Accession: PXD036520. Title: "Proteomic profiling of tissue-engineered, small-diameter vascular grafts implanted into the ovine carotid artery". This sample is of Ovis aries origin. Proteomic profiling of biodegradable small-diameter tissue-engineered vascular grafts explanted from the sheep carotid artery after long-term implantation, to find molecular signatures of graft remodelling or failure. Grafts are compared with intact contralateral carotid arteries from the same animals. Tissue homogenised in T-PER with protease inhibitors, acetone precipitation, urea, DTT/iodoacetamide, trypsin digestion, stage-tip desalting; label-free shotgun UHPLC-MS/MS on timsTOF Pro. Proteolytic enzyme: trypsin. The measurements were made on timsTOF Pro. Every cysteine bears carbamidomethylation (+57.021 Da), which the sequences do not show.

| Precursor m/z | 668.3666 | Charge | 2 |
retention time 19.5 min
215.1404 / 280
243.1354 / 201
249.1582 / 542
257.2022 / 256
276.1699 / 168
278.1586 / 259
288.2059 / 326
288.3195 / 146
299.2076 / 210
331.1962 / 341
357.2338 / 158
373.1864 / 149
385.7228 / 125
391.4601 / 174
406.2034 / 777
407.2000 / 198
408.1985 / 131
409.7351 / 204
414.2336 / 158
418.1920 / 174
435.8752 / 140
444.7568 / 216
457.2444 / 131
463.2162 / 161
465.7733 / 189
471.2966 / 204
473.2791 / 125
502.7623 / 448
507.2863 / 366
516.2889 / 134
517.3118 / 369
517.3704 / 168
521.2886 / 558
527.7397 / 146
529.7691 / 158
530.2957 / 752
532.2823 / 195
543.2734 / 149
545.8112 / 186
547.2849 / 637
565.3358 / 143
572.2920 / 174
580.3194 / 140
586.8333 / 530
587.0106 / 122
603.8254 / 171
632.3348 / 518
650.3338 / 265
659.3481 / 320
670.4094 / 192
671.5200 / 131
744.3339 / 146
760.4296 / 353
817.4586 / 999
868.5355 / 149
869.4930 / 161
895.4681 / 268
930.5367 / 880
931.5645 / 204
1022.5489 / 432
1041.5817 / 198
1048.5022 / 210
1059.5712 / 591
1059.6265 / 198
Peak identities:
y4	517.3118
y5 +D	632.3348
y6 +K	760.4296
y7 +G	817.4586
y8 +I	930.5367
y8++	465.7733
y9 +E	1059.5712
y9++	530.2957
y10++ +L	586.8333
b3 +YLE	406.2034
y9-H2O	1041.5817
y9-H2O++	521.2886
a2	249.1582
TL internal	215.1404
LE internal	243.1354
IGK internal	299.2076
IGKD internal	414.2336
Top hit: YLEIGKDTLQR
Confidence: very strong
Chemical formula: C59H98N16O19; Theoretical neutral mass: 1334.7194 Da; Matched intensity: 45%; Bonds covered: 7 of 10; Precursor neutral mass: 1334.719 Da